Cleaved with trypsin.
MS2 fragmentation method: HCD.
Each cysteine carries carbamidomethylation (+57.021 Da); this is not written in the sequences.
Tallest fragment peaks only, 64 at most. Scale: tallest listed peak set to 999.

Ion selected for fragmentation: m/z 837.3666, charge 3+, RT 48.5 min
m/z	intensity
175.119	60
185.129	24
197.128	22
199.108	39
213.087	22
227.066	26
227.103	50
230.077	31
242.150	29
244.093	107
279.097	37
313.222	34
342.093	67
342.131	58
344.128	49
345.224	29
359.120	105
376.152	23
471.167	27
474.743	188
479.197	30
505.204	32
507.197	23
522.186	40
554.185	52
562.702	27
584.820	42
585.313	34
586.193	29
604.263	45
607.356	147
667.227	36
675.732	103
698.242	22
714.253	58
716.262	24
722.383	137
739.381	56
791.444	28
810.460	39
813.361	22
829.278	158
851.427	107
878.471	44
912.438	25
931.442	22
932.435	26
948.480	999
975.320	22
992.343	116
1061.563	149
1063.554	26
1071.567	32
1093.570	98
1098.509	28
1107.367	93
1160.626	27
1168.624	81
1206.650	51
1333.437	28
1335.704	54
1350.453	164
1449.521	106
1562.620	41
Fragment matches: y1 (175.12); y3 (345.22); y5 (607.36); y6 (722.38); y7 (851.43); y8 (948.48); y8²⁺ (474.74); y9 (1061.56); y10 (1160.63); b4 (471.17); b5 (586.19); b6 (714.25); b7 (829.28); b8 (992.34); b9 (1107.37); b9²⁺ (554.19); b11 (1350.45); b11²⁺ (675.73); b12 (1449.52); b13 (1562.62); b8-NH3 (975.32); b11-NH3 (1333.44); b12-H2O²⁺ (716.26); int PE-CO (199.11); int PE (227.10); int DQ (244.09); int DY (279.10); int PED (342.13); int DDQ (359.12); int DQDY (522.19); int PEDYV (604.26)
First choice: MSHDDQDYDQDVIPEDYVVAR
Match confidence: 99%
Other possibilities: none in contention
Calculated mass: 2509.0703 Da; Bond coverage: 14 of 20; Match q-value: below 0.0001; Measured neutral mass: 2509.078 Da; Residues whose order the peaks leave open: M1-D4, Q10-D11, Y17-V18, V19-A20